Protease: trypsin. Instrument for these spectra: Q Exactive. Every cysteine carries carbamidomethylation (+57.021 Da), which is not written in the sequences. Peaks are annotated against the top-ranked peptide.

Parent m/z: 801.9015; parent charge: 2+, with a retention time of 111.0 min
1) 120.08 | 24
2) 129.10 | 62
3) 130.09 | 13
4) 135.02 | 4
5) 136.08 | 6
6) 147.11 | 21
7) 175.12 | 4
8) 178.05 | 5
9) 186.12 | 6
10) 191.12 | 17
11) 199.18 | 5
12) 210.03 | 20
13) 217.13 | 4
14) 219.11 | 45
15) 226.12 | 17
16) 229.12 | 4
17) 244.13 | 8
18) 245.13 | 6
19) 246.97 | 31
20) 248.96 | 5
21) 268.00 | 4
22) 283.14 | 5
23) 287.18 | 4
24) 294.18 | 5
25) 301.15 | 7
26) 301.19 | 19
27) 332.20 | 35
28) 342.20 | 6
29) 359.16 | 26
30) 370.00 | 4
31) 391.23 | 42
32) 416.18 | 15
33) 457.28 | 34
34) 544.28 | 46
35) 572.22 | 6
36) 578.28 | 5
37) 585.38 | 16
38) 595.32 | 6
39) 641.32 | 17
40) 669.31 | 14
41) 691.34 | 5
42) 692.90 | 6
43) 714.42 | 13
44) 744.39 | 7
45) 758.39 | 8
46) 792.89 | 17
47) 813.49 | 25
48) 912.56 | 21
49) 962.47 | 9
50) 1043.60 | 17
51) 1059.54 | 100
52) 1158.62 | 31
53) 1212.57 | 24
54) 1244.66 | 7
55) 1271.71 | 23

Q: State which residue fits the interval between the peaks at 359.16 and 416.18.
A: Delta = 57.02; match: glycine (G) (residue mass 57.02).

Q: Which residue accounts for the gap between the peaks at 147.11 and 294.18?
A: Taking the difference yields 147.07, in agreement with phenylalanine (F), residue mass 147.07.

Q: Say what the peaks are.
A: 1059.54 y9, 129.10 y1-H2O, 544.28 b5, 391.23 y3, 359.16 b3, 120.08 immonium F, 1212.57 b11, 147.11 y1, 226.12 b2-H2O, 792.89 precursor-H2O 2+, 641.32 b6, 416.18 b4, 669.31 int(PGFYGF), 130.09 y1-NH3, 962.47 y8, 244.13 b2, 758.39 y6, 744.39 y13 2+, 301.15 int(KDG), 1244.66 y11, 595.32 y5, 245.13 int(FP), 136.08 immonium Y, 186.12 int(GK), 294.18 y2, 217.13 int(FP-CO)

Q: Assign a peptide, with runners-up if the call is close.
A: DKDGKPGFYGFPFK, secure
Apparently also in the isolation window: FAIIDMVVEKPNVK (2+), giving 219.11 b2, 332.20 b3, 457.28 y4, 585.38 y5, 714.42 y6, 813.49 y7, 912.56 y8, 1043.60 y9, 1158.62 y10, 1271.71 y11